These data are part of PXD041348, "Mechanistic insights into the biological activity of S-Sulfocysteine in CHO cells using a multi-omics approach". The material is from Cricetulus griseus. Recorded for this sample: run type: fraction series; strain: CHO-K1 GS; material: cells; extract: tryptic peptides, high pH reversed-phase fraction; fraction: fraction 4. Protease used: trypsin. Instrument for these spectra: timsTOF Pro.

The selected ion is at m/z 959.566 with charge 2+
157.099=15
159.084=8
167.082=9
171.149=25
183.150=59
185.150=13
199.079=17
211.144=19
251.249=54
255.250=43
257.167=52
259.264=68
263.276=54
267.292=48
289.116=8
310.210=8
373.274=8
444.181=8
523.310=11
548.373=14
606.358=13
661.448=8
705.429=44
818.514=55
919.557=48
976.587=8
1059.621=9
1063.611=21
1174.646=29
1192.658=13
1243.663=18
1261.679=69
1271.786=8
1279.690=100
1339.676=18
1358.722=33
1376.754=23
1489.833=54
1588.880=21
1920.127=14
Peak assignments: b3 +(+304.21)-GLM (606.358), b4 +V (705.429), b5 +I (818.514), b6 +T (919.557), b7 +G (976.587), b8 +S (1063.611), b9 +E (1192.658), b10 +S (1279.690), b11 +P (1376.754), b12 +I (1489.833), b13 +V (1588.880), b9-H2O (1174.646), b10-H2O (1261.679), b11-H2O (1358.722), internal PI-CO (183.150), internal PI (211.144), internal PIV (310.210)
Peptide: (+304.21)-GLMVITGSESPIVVVL
Probability: 99%
Next best: none found
PTMs: a TMTpro tag on the N-terminus
Monoisotopic mass: 1917.1181 Da
Bonds covered: 11 of 15
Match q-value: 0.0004
Neutral mass: 1917.117 Da
Specificity: one end was not made by the enzyme
Residues whose order the peaks leave open: G1-M3, V14-L16